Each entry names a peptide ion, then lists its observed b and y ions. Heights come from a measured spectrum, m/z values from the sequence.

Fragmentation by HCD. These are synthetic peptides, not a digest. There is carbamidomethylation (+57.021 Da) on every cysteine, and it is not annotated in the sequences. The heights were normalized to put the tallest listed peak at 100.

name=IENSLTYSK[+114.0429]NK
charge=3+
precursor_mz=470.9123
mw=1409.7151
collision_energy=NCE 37
mz;rel_int;assignment
131.081;3;y2^2
147.113;45;y1
243.134;42;b2
261.156;48;y2
357.177;23;b3
377.198;5;y5^2
444.209;32;b4
503.294;38;y3
557.293;5;b5
590.326;100;y4
753.389;46;y5
854.437;35;y6
967.521;7;y7

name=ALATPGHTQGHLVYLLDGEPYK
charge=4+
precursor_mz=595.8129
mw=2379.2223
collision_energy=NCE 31
mz;rel_int;assignment
147.113;18;y1
185.128;100;b2
256.166;13;b3
310.176;8;y2
357.213;5;b4
407.229;97;y3
411.206;3;y7^2
536.271;21;y4
592.812;15;b12^2
593.293;67;y5
623.988;3;y16^3
642.346;18;b13^2
675.346;54;y18^3
708.320;72;y6
709.029;13;y19^3
723.878;18;b14^2
732.708;5;y20^3
752.396;3;y13^2
780.420;5;b15^2
821.404;64;y7
866.949;8;y15^2
934.474;36;b10
935.478;23;y16^2
963.989;8;y17^2
1012.515;31;y18^2
1097.551;64;y9
1098.558;38;y20^2
1196.620;28;y10
1309.704;8;y11

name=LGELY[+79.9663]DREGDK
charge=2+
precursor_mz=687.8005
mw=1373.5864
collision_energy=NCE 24
mz;rel_int;assignment
147.113;18;y1
171.113;12;b2
300.155;34;b3
319.161;14;y3
413.239;12;b4
538.226;45;y8^2
602.748;51;y9^2
604.305;25;y5
614.748;12;b10^2
631.258;100;y10^2
656.269;15;b5
719.332;24;y6
771.296;18;b6
927.397;3;b7
962.362;42;y7
1056.440;12;b8
1075.446;21;y8
1113.461;3;b9
1204.488;3;y9
1228.488;28;b10
1261.510;9;y10

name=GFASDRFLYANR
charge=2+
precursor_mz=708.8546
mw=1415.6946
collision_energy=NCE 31
mz;rel_int;assignment
175.119;43;y1
205.097;33;b2
276.134;12;b3
289.162;6;y2
360.199;13;y3
363.166;2;b4
470.262;100;y7^2
523.262;22;y4
527.775;4;y8^2
571.291;3;y9^2
606.810;5;y10^2
634.294;8;b6
636.346;14;y5
781.363;4;b7
783.415;23;y6
894.447;12;b8
1057.510;11;b9
1128.547;9;b10
1242.590;17;b11

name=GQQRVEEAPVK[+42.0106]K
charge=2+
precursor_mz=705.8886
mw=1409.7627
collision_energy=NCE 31
mz;rel_int;assignment
147.113;30;y1
186.087;4;b2
317.218;100;y2
414.204;2;b7^2
416.287;5;y3
449.723;11;b8^2
470.247;6;b4
498.249;22;b9^2
513.340;53;y4
547.783;4;b10^2
569.315;4;b5
584.377;24;y5
613.349;3;y10^2
632.836;14;b11^2
698.358;16;b6
713.419;6;y6
827.401;45;b7
842.462;4;y7
898.438;92;b8
941.530;4;y8
995.490;5;b9
1094.559;92;b10
1097.631;2;y9
1225.690;2;y10
1264.664;44;b11